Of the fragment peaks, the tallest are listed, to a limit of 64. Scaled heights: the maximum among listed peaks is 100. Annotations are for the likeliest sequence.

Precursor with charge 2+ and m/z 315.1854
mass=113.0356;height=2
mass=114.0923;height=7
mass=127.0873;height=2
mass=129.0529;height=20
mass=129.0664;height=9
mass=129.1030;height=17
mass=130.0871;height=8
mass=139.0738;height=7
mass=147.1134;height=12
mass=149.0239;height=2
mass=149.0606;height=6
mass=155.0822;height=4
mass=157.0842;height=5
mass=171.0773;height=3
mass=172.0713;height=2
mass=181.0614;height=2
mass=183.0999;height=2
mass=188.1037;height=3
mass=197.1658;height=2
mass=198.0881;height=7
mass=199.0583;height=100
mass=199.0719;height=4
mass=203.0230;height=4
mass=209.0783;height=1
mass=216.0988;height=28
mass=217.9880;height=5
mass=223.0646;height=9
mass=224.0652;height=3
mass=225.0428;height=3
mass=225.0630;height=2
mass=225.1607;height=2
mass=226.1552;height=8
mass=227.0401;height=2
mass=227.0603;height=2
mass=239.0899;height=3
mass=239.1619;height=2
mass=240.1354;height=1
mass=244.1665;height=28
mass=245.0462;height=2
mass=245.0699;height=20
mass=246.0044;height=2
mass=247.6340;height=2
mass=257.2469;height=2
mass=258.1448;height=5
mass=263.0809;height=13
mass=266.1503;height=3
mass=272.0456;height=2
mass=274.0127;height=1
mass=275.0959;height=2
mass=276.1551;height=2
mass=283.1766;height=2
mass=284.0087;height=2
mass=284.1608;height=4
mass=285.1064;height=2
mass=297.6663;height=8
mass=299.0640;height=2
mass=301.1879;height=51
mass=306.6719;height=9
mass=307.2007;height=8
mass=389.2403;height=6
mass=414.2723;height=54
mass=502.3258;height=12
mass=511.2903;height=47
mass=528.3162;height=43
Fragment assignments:
147.1134  y1 +K
244.1665  y2 +P
301.1879  y3 +G
414.2723  y4 +L
528.3162  y5 +N
216.0988  b2 +TN
129.1030  y1-H2O
130.0871  y1-NH3
226.1552  y2-H2O
283.1766  y3-H2O
284.1608  y3-NH3
511.2903  y5-NH3
198.0881  b2-H2O
199.0719  b2-NH3
188.1037  a2
306.6719  parent-NH3++
127.0873  internal GP-CO
155.0822  internal GP
Peptide matches:
1. TNLGPK, confident, 99%
Mods: none
Molecular formula: C27H48N8O9
Observed mass: 628.356 Da
Stretches of unproven order: none

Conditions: Source organism: Homo sapiens. Enzyme used for proteolysis: trypsin. Frag. method: HCD.